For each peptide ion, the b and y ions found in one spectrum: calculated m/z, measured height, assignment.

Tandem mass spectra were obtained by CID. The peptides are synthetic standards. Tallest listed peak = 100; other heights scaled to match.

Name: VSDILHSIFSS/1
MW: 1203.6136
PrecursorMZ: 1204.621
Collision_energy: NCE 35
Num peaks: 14
415.219 1 b4
453.234 1 y4
528.303 4 b5
540.266 1 y5
665.362 42 b6
677.325 28 y6
752.394 46 b7
790.409 9 y7
865.478 81 b8
903.493 9 y8
1012.546 100 b9
1018.520 4 y9
1099.578 54 b10
1105.552 1 y10

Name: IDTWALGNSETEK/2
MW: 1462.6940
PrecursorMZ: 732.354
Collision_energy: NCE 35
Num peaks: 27
229.118 1 b2
276.155 1 y2
330.166 4 b3
354.164 1 y6(2+)
377.203 6 y3
439.217 1 y8(2+)
506.246 5 y4
516.245 3 b4
567.775 3 y10(2+)
587.282 26 b5
593.278 10 y5
618.299 18 y11(2+)
675.812 1 y12(2+)
700.366 32 b6
707.321 16 y6
757.388 5 b7
764.342 100 y7
871.431 3 b8
877.426 54 y8
948.463 44 y9
958.463 3 b9
1087.505 3 b10
1134.543 9 y10
1188.553 1 b11
1235.590 4 y11
1317.596 3 b12
1350.617 1 y12

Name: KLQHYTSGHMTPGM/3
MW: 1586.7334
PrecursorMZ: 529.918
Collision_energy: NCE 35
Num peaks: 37
150.058 1 y1
207.080 2 y2
242.186 1 b2
254.156 1 b4(2+)
304.133 56 y3
335.687 3 b5(2+)
337.143 1 y6(2+)
365.654 1 y7(2+)
370.245 1 b3
386.211 5 b6(2+)
405.180 4 y4
409.170 1 y8(2+)
429.727 2 b7(2+)
459.694 1 y9(2+)
507.304 7 b4
526.767 1 b9(2+)
536.221 1 y5
541.226 1 y10(2+)
592.287 11 b10(2+)
609.755 1 y11(2+)
642.811 93 b11(2+)
670.367 1 b5
673.280 1 y6
691.338 2 b12(2+)
719.848 100 b13(2+)
730.301 8 y7
730.326 8 y13(2+)
771.415 1 b6
817.333 4 y8
858.447 1 b7
915.468 1 b8
918.381 3 y9
1052.527 1 b9
1081.444 1 y10
1183.568 1 b10
1218.503 1 y11
1284.615 1 b11

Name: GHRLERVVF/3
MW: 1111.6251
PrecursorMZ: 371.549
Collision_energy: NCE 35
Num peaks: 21
166.086 20 y1
176.098 2 b3(2+)
195.088 6 b2
232.640 1 b4(2+)
265.155 2 y2
297.161 3 b5(2+)
351.189 1 b3
364.223 1 y3
375.212 8 b6(2+)
381.729 1 y6(2+)
424.746 20 b7(2+)
459.780 27 y7(2+)
464.273 1 b4
474.280 100 b8(2+)
520.324 2 y4
528.309 4 y8(2+)
593.315 1 b5
649.367 1 y5
749.417 1 b6
762.451 2 y6
848.485 1 b7

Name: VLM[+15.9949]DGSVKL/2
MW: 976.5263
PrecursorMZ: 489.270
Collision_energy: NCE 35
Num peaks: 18
213.160 20 b2
252.163 1 y5(2+)
260.197 16 y2
359.265 6 y3
360.195 9 b3
383.194 14 y7(2+)
423.723 21 b8(2+)
439.736 25 y8(2+)
446.297 3 y4
475.222 7 b4
503.319 10 y5
532.244 4 b5
618.346 32 y6
619.276 14 b6
718.344 39 b7
765.381 100 y7
846.439 19 b8
878.465 7 y8

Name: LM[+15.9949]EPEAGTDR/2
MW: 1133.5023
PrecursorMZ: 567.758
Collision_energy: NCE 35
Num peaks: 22
175.119 2 y1
260.130 1 y5(2+)
261.127 21 b2
290.146 2 y2
324.651 1 y6(2+)
373.177 2 y7(2+)
390.169 40 b3
391.194 6 y3
437.699 2 y8(2+)
448.215 11 y4
487.222 1 b4
511.216 17 y9(2+)
519.252 10 y5
616.265 4 b5
648.295 3 y6
687.302 7 b6
744.323 1 b7
745.348 100 y7
845.371 1 b8
874.390 87 y8
960.398 3 b9
1021.425 1 y9

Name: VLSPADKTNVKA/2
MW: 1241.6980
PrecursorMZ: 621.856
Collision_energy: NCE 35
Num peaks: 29
213.160 7 b2
218.150 5 y2
300.192 9 b3
317.218 1 y3
330.706 1 y6(2+)
388.219 2 y7(2+)
397.245 1 b4
423.738 2 y8(2+)
431.261 2 y4
463.751 4 b9(2+)
468.282 2 b5
472.264 59 y9(2+)
513.285 2 b10(2+)
515.780 100 y10(2+)
532.309 28 y5
572.322 7 y11(2+)
577.332 60 b11(2+)
583.309 7 b6
660.404 14 y6
711.404 1 b7
775.431 5 y7
812.451 2 b8
846.468 4 y8
926.494 6 b9
943.521 33 y9
1025.563 23 b10
1030.553 23 y10
1143.637 1 y11
1153.658 1 b11

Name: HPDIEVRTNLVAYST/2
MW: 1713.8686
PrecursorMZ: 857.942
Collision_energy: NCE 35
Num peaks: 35
350.146 4 b3
370.161 2 y3
424.225 1 b7(2+)
441.198 3 y4
463.230 3 b4
512.775 1 y9(2+)
531.770 3 b9(2+)
540.266 4 y5
562.309 1 y10(2+)
588.312 9 b10(2+)
592.273 7 b5
637.846 37 b11(2+)
653.350 3 y6
673.365 56 b12(2+)
683.372 3 y12(2+)
691.341 5 b6
740.886 9 y13(2+)
754.896 100 b13(2+)
767.393 4 y7
789.412 76 y14(2+)
798.412 74 b14(2+)
847.442 2 b7
868.441 1 y8
948.490 3 b8
1024.542 9 y9
1062.533 3 b9
1123.611 20 y10
1175.617 9 b10
1252.653 10 y11
1274.685 16 b11
1345.722 7 b12
1365.737 33 y12
1480.764 63 y13
1508.786 2 b13
1577.817 13 y14

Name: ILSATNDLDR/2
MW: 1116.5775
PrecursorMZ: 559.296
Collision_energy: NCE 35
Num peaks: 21
175.119 2 y1
227.175 21 b2
290.146 2 y2
314.207 5 b3
367.177 5 y6(2+)
385.245 2 b4
402.696 1 y7(2+)
403.230 3 y3
446.212 7 y8(2+)
486.292 3 b5
502.754 8 y9(2+)
518.257 4 y4
600.335 1 b6
632.300 10 y5
715.362 2 b7
733.348 18 y6
804.385 11 y7
828.446 1 b8
891.417 100 y8
943.473 2 b9
1004.501 3 y9

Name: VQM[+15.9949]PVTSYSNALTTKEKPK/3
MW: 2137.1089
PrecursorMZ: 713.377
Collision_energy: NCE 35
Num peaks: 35
228.134 7 b2
244.166 2 y2
251.155 1 y4(2+)
315.203 1 y5(2+)
365.727 1 y6(2+)
372.261 2 y3
375.170 8 b3
416.250 3 y7(2+)
472.222 4 b4
501.303 3 y4
508.311 1 y9(2+)
565.332 4 y10(2+)
571.291 6 b5
608.848 1 y11(2+)
629.398 7 y5
672.339 13 b6
690.380 13 y12(2+)
730.446 2 y6
733.896 5 y13(2+)
759.371 5 b7
784.420 8 y14(2+)
819.414 5 b15(2+)
882.481 100 y16(2+)
922.434 2 b8
944.578 6 y8
947.983 11 b17(2+)
955.998 87 y17(2+)
996.509 7 b18(2+)
1009.466 1 b9
1015.615 1 y9
1020.028 1 y18(2+)
1123.509 2 b10
1129.658 1 y10
1194.546 1 b11
1307.630 1 b12